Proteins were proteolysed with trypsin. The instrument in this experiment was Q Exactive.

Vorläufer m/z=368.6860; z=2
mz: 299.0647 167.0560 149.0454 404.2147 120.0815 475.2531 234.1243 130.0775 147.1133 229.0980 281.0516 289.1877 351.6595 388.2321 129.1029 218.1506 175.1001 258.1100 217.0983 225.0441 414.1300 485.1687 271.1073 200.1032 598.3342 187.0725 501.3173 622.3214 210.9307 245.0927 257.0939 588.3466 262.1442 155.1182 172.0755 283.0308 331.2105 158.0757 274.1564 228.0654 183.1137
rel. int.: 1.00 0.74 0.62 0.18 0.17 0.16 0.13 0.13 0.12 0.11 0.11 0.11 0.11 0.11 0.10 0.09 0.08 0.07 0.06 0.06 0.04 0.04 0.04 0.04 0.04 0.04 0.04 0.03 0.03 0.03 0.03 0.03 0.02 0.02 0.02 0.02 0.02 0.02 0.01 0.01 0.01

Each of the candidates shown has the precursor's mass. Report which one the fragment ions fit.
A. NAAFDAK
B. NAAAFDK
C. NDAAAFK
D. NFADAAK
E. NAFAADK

The answer is D.

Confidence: 99%
Ion assignments:
- imm. F, 120.0815
- y1-H2O, 129.1029
- y1, 147.1133
- y2, 218.1506
- a2, 234.1243
- b2-NH3, 245.0927
- internal-ADA, 258.1100
- y3, 289.1877
- y4, 404.2147
- y5, 475.2531
- y6, 622.3214